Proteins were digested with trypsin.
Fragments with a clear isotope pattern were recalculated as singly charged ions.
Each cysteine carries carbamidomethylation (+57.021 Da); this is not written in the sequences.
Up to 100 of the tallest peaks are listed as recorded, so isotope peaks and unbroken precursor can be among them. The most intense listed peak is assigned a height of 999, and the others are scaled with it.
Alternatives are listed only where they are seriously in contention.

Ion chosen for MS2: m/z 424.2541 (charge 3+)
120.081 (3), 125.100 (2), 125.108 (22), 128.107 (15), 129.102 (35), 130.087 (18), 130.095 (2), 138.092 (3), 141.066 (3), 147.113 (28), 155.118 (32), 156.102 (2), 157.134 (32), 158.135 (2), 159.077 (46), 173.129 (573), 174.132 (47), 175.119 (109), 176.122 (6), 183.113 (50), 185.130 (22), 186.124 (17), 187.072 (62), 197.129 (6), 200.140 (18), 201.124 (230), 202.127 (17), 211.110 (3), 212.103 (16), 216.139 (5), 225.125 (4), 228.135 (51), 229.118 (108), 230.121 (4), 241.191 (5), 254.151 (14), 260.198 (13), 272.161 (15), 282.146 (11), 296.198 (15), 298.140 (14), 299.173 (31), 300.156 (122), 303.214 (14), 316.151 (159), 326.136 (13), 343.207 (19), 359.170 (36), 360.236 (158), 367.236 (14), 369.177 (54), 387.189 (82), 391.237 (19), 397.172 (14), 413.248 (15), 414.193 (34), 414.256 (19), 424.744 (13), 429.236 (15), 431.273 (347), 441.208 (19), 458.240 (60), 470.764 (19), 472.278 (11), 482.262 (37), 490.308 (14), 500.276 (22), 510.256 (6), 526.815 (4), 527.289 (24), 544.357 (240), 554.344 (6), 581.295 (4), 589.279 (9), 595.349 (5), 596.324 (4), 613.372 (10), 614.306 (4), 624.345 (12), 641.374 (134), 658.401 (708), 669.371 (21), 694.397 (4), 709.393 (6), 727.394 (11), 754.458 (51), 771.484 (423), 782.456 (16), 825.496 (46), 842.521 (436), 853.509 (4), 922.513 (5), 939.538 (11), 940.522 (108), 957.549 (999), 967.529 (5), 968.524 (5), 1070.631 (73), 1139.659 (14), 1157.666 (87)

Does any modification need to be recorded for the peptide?
None.

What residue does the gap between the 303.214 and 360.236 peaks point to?
Peak-to-peak difference 57.022; matches glycine (G), residue mass 57.021.

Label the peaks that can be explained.
AL-CO internal	157.134
AL-CO internal isotope	158.135
DA-CO internal	159.077
a2+	173.129
a2+ isotope	174.132
y1+	175.119
y1+ isotope	176.122
b2-H2O+	183.113
AL internal	185.130
GK internal	186.124
DA internal	187.072
LN-CO internal	200.140
b2+	201.124
b2+ isotope	202.127
y4++	216.139
LN internal	228.135
ID internal	229.118
ID internal isotope	230.121
b3-H2O+	296.198
SID-H2O internal	298.140
ALN internal	299.173
IDA internal	300.156
y2+	303.214
SID internal	316.151
y3-NH3+	343.207
y3+	360.236
SIDA internal	387.189
y8-NH3++	413.248
b4+	429.236
y4+	431.273
y9-NH3++	470.764
a5+	472.278
b5-H2O+	482.262
b5+	500.276
y10-H2O++	526.815
y5+	544.357
b6-H2O+	595.349
y6-NH3+	641.374
y6+	658.401
b7-H2O+	709.393
b7+	727.394
y7-NH3+	754.458
y7+	771.484
y8-NH3+	825.496
y8+	842.521
y9-H2O+	939.538
y9-NH3+	940.522
y9+	957.549
y10+	1070.631
y11-H2O+	1139.659
y11+	1157.666

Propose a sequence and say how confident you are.
LSIDALNLAGKR [firm]

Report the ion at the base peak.
Assignment for m/z 957.549: y9+, i.e. the last 9 residues (DALNLAGKR), charge 1+.